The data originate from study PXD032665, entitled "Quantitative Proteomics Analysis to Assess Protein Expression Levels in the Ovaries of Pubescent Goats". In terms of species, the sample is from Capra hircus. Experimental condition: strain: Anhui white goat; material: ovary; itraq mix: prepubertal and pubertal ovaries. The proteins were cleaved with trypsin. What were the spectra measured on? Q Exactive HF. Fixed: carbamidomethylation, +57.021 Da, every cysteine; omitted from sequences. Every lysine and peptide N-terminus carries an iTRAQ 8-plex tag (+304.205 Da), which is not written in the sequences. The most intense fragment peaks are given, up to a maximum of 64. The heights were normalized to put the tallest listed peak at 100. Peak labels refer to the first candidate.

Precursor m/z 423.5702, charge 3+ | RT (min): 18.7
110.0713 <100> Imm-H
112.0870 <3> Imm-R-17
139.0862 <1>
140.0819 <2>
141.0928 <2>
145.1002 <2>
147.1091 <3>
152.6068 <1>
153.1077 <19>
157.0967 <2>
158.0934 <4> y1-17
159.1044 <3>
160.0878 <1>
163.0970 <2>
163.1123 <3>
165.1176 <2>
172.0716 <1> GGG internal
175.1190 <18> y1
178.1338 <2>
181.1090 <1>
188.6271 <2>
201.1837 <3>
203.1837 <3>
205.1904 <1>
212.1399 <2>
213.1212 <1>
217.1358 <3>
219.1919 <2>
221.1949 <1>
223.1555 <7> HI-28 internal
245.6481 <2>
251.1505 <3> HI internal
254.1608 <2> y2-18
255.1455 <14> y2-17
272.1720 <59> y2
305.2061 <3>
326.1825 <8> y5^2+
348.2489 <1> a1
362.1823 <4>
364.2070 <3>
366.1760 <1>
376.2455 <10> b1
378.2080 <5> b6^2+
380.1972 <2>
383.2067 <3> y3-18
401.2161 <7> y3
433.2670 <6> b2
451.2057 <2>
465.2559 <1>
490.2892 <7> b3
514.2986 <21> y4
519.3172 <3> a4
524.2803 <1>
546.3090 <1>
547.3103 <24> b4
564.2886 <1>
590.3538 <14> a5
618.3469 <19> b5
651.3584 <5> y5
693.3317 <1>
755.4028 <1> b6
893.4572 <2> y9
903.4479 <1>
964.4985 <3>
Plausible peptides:
1. AGGGAHIEPR - confident
Mods: only the fixed ones
Chemical formula: C47[13C]7H89N18[15N]O16
Matched intensity: 79%
Backbone bonds with an ion: 9 of 9
Precursor neutral mass: 1267.689 Da
Stretches of unproven order: none